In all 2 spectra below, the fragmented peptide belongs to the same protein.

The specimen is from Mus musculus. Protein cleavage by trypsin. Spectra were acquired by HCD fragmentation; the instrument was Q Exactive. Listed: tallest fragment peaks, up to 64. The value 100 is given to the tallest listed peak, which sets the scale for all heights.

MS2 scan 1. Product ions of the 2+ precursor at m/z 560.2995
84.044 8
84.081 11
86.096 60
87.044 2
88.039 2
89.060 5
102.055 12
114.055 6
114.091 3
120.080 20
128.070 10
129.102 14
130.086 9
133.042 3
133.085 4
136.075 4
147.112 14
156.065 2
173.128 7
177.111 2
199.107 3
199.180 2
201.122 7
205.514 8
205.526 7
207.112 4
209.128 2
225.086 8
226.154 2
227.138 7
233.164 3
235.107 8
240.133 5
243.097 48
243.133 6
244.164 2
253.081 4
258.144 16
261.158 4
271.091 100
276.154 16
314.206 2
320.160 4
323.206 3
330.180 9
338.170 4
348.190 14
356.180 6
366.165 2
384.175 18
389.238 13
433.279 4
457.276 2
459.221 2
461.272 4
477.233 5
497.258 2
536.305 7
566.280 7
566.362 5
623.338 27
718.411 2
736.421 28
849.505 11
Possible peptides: {"(+26.02)-EDILSFLEK": "90%"}
Peak annotations:
ion	m/z
b2	271.09
imm L/I	86.10
a2	243.10
y6	736.42
y5	623.34
imm F	120.08
b3	384.18
y2	276.15
y2-H2O	258.14
y1-H2O	129.10
internal-LSF	348.19
y1	147.11
y3	389.24
imm E	102.06
y7	849.51
imm K-NH3	84.08
a1	128.07
internal-LSF-H2O	330.18
y1-NH3	130.09
imm E-H2O	84.04
internal-SF	235.11
y4	536.31
internal-LS-CO	173.13
b5-H2O	566.28
internal-LS	201.12
a3	356.18
internal-LE	243.13
internal-SFLE	477.23
internal-SF-CO	207.11
internal-ILSF	461.27
internal-FL	261.16
b2-H2O	253.08
internal-FL-CO	233.16
imm D	88.04
b1	156.07
internal-ILS	314.21
b4	497.26
b3-H2O	366.17
y6-H2O	718.41

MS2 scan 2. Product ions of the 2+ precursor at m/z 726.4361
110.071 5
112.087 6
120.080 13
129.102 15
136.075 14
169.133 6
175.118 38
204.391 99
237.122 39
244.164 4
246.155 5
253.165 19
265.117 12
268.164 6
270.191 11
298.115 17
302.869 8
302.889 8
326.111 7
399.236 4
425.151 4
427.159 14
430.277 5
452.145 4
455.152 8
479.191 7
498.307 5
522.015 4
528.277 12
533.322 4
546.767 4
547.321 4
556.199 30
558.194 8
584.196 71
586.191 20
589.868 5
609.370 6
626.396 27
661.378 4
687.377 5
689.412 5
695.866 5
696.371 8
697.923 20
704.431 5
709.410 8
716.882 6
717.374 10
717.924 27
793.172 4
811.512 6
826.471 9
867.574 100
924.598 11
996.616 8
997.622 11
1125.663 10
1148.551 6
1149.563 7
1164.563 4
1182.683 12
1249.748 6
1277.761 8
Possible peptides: {"LREELK(+57.02)PVALAR": "90%"}
Peak annotations:
ion	m/z
y1	175.12
y6	626.40
precursor-NH3++	717.92
b2-NH3	253.17
y10	1182.68
b4	528.28
b2	270.19
y8	924.60
b6	826.47
b11	1277.76
y6-NH3	609.37
y7	811.51
imm R-NH3	112.09
internal-PVA	268.16
y2	246.16
y4	430.28
b9++	547.32
y11-NH3++	661.38
b3	399.24

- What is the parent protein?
  Lipoamide acyltransferase component of branched-chain alpha-keto acid dehydrogenase complex, mitochondrial (Dbt, P53395).

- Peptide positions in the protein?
  EDILSFLEK (203-211), LREELKPVALAR (290-301).

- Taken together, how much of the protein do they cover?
  The protein has 482 residues and they cover 21 of them (4%).